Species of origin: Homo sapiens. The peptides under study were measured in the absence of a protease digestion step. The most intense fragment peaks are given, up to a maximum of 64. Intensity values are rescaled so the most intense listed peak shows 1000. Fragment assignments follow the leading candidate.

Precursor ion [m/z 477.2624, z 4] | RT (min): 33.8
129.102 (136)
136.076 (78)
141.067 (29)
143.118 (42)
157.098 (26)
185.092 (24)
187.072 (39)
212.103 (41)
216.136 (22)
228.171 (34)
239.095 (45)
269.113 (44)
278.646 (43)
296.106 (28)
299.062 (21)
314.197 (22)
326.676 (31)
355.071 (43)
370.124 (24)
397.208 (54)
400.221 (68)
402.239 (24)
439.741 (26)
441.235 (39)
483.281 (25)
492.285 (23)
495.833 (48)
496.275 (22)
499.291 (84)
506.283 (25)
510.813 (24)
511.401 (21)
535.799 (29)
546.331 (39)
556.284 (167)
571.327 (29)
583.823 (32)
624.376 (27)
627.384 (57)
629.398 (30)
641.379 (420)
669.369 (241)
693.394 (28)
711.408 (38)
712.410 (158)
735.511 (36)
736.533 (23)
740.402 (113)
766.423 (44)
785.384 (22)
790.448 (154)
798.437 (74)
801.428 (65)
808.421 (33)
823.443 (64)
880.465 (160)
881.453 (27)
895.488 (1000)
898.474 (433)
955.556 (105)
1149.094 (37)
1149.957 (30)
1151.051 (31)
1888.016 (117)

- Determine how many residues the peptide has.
  The peptide is 18 residues long.

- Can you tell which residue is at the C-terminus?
  Serine, symbol S.

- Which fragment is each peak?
  - 269.113: y2 +YS
- 397.208: y3 +K
- 496.275: y4 +V
- 624.376: y5 +K
- 711.408: y6 +S
- 798.437: y7 +S
- 895.488: y8 +P
- 583.823: y11++ +TGI
- 185.092: b2 +PS
- 556.284: b5 +RTN
- 278.646: b5++
- 669.369: b6 +L
- 740.402: b7 +A
- 898.474: b9 +TG
- 506.283: b10++ +I
- 693.394: y6-H2O
- 326.676: b6-NH3++
- 823.443: b8-H2O
- 880.465: b9-H2O
- 881.453: b9-NH3
- 157.098: a2
- 712.410: a7
- 216.136: internal-SK
- 228.171: internal-KV
- 400.221: internal-TNLA
- 499.291: internal-PSSKV
- 627.384: internal-PSSKVK
- 136.076: imm. Y

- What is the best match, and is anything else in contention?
  PSRTNLATGIPSSKVKYS - near certain, 99%